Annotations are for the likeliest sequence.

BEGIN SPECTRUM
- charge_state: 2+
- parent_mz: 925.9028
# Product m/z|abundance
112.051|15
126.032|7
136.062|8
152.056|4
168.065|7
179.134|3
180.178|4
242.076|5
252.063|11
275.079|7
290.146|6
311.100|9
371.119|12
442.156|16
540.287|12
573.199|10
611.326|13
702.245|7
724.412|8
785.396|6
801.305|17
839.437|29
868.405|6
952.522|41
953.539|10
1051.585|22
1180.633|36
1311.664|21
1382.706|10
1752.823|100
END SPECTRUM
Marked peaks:
mz,ion
290.146,y2
540.287,y4
611.326,y5
724.412,y6
839.437,y7
952.522,y8
1051.585,y9
1180.633,y10
1311.664,y11
1382.706,y12
242.076,b3-H3PO4
371.119,b4-H3PO4
442.156,b5-H3PO4
573.199,b6-H3PO4
702.245,b7-H3PO4
801.305,b8-H3PO4
953.539,y8 iso1
Match: S[+79.9663]DGEAMEVIDIAHIDR (0.99)
Modified residues: phosphorylation on S1
Formula: C73H120N21O31PS
Calculated mass: 1849.7917 Da
Error: -0.4 ppm
Matched intensity: 59%
Protein: SCP domain-containing protein (A0A913XJ03)
Location: 1061-1076
Precursor neutral mass: 1849.791 Da
Residues whose order the peaks leave open: S1-E4, H13-I14, D15-R16

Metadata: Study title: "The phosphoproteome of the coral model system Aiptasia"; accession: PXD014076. The sample is from Exaiptasia diaphana. Conditions of this sample: material: whole anemones; extract: TiO2 phosphopeptide enrichment after high pH fractionation. The peptides come from proteins digested with trypsin. Fragment peaks have been charge-reduced to 1+ wherever their charge could be determined.